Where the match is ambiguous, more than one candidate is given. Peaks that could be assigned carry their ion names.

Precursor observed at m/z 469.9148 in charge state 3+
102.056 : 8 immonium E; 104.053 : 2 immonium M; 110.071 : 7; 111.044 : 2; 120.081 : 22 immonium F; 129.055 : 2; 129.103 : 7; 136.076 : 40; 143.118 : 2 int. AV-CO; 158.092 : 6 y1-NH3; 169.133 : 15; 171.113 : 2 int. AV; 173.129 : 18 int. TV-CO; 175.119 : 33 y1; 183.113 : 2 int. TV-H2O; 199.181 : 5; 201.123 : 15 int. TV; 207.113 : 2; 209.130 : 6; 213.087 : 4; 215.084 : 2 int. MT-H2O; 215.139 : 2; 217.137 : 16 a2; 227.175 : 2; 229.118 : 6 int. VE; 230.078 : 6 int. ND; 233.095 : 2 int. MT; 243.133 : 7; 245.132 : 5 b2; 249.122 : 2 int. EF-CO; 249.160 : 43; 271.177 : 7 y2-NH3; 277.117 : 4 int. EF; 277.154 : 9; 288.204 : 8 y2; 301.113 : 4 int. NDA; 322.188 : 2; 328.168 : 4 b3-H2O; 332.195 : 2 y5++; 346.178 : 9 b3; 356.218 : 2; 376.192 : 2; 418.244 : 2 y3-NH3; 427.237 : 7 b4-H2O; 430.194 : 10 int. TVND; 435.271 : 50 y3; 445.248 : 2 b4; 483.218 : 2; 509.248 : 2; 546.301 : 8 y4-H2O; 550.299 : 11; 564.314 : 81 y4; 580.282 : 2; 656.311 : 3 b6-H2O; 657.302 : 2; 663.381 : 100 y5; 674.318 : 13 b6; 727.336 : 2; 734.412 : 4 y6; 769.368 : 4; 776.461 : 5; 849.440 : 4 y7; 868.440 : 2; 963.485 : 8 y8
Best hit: IMTVNDAVEFLR (confident, 99%)
PTMs: none | Chemical formula: C62H102N16O19S | Precursor mass error: -0.2 ppm | Explained intensity: 72% | Cleavages seen: 10 of 11 | Protein match: Acyl carrier protein (NEMVEDRAFT_v1g236403, A7RJH5)

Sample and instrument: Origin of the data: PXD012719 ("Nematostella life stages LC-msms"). This sample is of Nematostella vectensis origin. Digestion of the proteins employed trypsin. MS/MS acquired on Q Exactive. Note that fragments of known charge are reported as if singly charged.